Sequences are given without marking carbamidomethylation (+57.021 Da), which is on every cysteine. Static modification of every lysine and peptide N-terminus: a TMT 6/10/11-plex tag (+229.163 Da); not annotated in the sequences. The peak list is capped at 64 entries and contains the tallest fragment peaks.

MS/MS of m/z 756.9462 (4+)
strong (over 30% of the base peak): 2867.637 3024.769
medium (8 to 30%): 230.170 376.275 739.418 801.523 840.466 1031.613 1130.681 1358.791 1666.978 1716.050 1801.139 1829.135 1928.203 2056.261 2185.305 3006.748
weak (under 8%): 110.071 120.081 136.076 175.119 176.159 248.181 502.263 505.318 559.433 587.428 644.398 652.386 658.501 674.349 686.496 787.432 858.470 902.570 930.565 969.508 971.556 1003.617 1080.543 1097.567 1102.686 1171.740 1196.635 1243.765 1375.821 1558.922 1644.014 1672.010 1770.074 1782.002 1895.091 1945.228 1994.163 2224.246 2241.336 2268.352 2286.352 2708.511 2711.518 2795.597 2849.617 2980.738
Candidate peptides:
  KVDETVLDKIVQETSFEK (99%)
Modified residues: only the fixed ones
Elemental formula: C125[13C]16H234N26[15N]4O41
Mass error: -0.3 ppm
Bonds covered: 17 of 17
Source protein: Sulfotransferase 1C2 (SULT1C2, O00338)
Position in protein: 215-232
Neutral mass: 3023.756 Da
Order not fixed by the main ion series: none
Annotated peaks: 120.08 is imm F, 230.17 is whole tag, 376.28 is y1+, 505.32 is y2+, 559.43 is a1+, 587.43 is b1+, 652.39 is y3+, 658.50 is a2+, 686.50 is b2+, 739.42 is y4+, 801.52 is b3+, 840.47 is y5+, 902.57 is a4+, 930.57 is b4+, 969.51 is y6+, 1003.62 is a5+, 1031.61 is b5+, 1080.54 is y7-NH3+, 1097.57 is y7+, 1102.69 is a6+, 1130.68 is b6+, 1196.64 is y8+, 1243.77 is b7+, 1358.79 is b8+, 1666.98 is y10+, 1716.05 is b9+, 1782.00 is y11+, 1801.14 is a10+, 1829.14 is b10+, 1895.09 is y12+, 1928.20 is b11+, 1994.16 is y13+, 2056.26 is b12+, 2185.31 is b13+, 2224.25 is y15+, 2268.35 is b14-H2O+, 2286.35 is b14+, 3024.77 is prec+

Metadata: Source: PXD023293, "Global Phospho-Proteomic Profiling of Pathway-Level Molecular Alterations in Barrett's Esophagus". Organism(s): Homo sapiens. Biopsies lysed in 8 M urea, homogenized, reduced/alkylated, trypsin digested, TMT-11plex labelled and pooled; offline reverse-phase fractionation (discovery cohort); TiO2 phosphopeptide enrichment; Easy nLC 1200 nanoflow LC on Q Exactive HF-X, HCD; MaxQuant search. The sample: material: esophageal biopsy; multiplexed: Barrett's esophagus, paired adjacent normal and non-Barrett's control biopsies. Protein digestion was performed with trypsin. The measurements were made on Q Exactive HF-X. These are deconvoluted peaks, so an ion of higher charge, the precursor included, can appear at its 1+ m/z.